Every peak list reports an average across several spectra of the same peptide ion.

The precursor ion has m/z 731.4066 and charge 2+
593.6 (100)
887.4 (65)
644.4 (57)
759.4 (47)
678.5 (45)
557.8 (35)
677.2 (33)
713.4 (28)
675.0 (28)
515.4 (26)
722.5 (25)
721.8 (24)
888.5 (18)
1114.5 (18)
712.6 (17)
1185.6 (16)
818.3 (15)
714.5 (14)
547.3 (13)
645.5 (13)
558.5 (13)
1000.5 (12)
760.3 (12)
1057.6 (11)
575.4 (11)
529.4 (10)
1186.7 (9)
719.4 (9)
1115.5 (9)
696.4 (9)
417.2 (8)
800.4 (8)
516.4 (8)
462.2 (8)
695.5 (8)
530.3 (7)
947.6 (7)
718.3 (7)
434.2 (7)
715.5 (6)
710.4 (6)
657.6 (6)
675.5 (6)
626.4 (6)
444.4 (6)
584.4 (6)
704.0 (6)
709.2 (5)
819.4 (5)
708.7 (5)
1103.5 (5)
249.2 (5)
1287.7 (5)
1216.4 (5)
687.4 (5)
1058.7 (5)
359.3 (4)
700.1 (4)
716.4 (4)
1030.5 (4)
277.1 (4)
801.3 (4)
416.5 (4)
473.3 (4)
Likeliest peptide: LYAGGIKDEGVLAR [99%]
Modified residues: none; Elemental formula: C65H108N18O20; Backbone bonds with an ion: 11 of 13; Protein's organism: Schizosaccharomyces pombe
Matched peaks: {"a(2)": 249.2, "b(2)": 277.1, "y(3)": 359.3, "a(5)": 434.2, "b(5)": 462.2, "y(5)": 515.4, "y(5) M+1": 516.4, "y(10)^2+": 529.4, "a(6)": 547.3, "y(11)^2+": 557.8, "b(6)": 575.4, "y(12)^2+": 593.6, "y(6)-18": 626.4, "y(6)": 644.4, "y(6) M+1": 645.5, "y(13)^2+": 675.0, "prec-18^2+": 722.5, "y(7)": 759.4, "y(7) M+1": 760.3, "b(8)-18": 800.4, "b(8)": 818.3, "b(8) M+1": 819.4, "y(8)": 887.4, "y(8) M+1": 888.5, "b(9)": 947.6, "y(9)": 1000.5, "y(10)": 1057.6, "y(10) M+1": 1058.7, "b(11)": 1103.5, "y(11)": 1114.5, "y(11) M+1": 1115.5, "y(12)": 1185.6, "y(12) M+1": 1186.7, "b(13)": 1287.7}

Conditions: Material from Schizosaccharomyces pombe was analysed. Fragment ions were generated by CID. Low-resolution MS/MS; allow 0.5 m/z on fragment masses.